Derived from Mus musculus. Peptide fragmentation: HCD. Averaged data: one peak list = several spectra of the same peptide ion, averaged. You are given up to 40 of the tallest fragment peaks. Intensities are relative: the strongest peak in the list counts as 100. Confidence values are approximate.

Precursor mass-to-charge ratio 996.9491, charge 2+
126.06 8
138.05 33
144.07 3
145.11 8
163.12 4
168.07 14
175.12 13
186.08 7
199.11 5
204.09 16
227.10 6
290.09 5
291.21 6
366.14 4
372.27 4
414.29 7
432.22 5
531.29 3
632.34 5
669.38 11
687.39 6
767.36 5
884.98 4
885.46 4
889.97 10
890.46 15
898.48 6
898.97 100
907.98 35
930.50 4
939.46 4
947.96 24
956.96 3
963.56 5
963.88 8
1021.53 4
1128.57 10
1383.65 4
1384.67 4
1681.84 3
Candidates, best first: {"(+144.10)-LRS(+79.97)ADS(+79.97)ENALTVQER": "95%"}
PTMs: an iTRAQ 4-plex tag on the N-terminus, phosphorylation on S3 and phosphorylation on S6
Molecular formula: C72[13C]3H131N24[15N]O34P2
Theoretical neutral mass: 1991.8837 Da
Matched intensity: 22%
Cleavages seen: 7 of 14
Order not shown by the fragments: L1-R2, S3-D5, S6-E7, N8-L10, Q13-E14
Marked peaks:
intact tag 145.11
y1+ 175.12
b2+ 414.29
y3+ 432.22
y4+ 531.29
y5+ 632.34
b5-H3PO4+ 669.38
b5+ 767.36
y8+ 930.50
prec-H3PO4++ 947.96
y10-H3PO4+ 1128.57